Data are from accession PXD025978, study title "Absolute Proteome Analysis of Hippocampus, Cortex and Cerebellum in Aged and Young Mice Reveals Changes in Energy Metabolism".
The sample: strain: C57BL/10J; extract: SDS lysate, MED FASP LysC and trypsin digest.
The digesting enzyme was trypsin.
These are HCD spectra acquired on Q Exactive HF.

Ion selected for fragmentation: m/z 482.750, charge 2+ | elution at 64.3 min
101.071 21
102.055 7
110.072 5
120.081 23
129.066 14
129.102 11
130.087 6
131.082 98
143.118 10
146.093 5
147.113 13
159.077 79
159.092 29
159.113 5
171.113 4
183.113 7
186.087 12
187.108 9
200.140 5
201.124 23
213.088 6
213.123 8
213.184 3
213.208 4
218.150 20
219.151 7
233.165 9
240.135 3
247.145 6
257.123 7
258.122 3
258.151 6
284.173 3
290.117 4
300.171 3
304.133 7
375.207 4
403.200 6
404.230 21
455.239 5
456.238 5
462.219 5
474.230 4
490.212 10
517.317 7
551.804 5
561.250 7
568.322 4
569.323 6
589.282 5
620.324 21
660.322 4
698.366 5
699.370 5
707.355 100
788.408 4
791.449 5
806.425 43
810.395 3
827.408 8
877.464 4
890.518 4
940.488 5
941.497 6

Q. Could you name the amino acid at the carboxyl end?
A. K, that is, lysine.

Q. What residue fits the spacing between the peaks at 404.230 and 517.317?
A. gap=113.087; residue=leucine or isoleucine (L/I); residue mass=113.084

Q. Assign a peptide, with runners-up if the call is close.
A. SAVSCLWAK
Estimated probability: 0.99

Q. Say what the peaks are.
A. [(129.102, "y1-H2O"), (130.087, "y1-NH3"), (131.082, "a2"), (143.118, "int AV-CO"), (147.113, "y1"), (159.077, "b2"), (159.092, "W immonium"), (159.113, "int VS-CO"), (171.113, "int AV"), (187.108, "int VS"), (200.140, "y2-H2O"), (201.124, "y2-NH3"), (218.150, "y2"), (219.151, "y2 13C"), (240.135, "b3-H2O"), (258.122, "int WA"), (290.117, "int VSC"), (300.171, "int LW"), (304.133, "int SCL"), (403.200, "int VSCL"), (404.230, "y3"), (490.212, "int SCLW"), (517.317, "y4"), (620.324, "y5"), (707.355, "y6"), (788.408, "y7-H2O"), (806.425, "y7"), (877.464, "y8")]

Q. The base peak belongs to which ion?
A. The identity of the m/z 707.355 peak is y6: the last 6 residues (SCLWAK), charge 1+.

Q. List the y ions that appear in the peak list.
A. y1, y2, y3, y4, y5, y6, y7 and y8.

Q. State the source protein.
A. Hemoglobin subunit beta-2 (Hbb-b2, P02089), residues 10 to 18; the same sequence is also encoded elsewhere (other genes: 1).